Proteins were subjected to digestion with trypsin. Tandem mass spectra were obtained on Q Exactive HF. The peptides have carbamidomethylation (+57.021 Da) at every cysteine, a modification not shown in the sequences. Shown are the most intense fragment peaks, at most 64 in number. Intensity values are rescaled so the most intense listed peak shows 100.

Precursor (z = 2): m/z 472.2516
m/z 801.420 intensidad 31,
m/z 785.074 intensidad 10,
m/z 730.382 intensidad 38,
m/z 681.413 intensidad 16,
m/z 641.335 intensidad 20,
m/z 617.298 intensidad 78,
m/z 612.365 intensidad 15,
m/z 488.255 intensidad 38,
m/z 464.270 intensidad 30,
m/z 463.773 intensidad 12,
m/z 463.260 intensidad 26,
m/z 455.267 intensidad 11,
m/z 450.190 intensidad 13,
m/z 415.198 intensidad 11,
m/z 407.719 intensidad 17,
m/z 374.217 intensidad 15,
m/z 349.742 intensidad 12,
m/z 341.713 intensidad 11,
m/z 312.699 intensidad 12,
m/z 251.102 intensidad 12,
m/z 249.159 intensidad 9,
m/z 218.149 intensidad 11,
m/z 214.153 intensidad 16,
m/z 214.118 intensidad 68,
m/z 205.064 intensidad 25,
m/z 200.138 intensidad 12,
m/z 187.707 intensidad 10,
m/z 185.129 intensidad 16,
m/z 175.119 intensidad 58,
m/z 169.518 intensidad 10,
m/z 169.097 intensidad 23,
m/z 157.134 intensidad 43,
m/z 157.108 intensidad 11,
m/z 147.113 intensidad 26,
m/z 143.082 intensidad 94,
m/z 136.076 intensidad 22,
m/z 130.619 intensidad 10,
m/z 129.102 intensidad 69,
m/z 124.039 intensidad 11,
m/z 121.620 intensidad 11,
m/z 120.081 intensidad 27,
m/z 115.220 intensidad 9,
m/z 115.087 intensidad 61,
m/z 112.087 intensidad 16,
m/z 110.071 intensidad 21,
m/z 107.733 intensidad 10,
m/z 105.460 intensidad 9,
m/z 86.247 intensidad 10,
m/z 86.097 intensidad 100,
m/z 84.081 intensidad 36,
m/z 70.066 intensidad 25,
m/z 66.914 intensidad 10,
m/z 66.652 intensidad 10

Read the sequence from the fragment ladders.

Neutral precursor mass: 942.489 Da, from m/z 472.2516 at charge 2+.

Beginning at water plus a proton (19.018), read the y ions from the C-terminus:
y1 175.119: +156.101 = R
y3 374.217: +199.098 = a gap (could be A + Q, in either order)
y4 488.255: +114.038 = N
y5 617.298: +129.043 = E
y6 730.382: +113.084 = L/I
y7 801.420: +71.038 = A
The gap from the last y ion to the whole peptide (MH+) is 142.08, which corresponds to a mass that would fit A + A

b ions: N-terminus first, starting mass one proton (1.007):
b2 143.082: +142.075 = a mass that would fit A + A
b3 214.118: +71.036 = A

So far the sequence reads [gap 142.075]ALEN[gap 199.098]R, with masses in place of the unread parts. Any L could be I.

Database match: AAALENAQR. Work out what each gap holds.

- AA: calculated 142.074, observed 142.075
- AQ: calculated 199.096, observed 199.098
The peptide's calculated mass is 942.488 Da.

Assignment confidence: very high
Fragment ions: 86.097 is imm L/I; 112.087 is imm R-17; 115.087 is a2; 143.082 is b2; 157.108 is y1-18; 157.134 is int AL-28; 175.119 is y1; 185.129 is int AL; 214.118 is b3; 374.217 is y3; 488.255 is y4; 617.298 is y5; 730.382 is y6; 801.420 is y7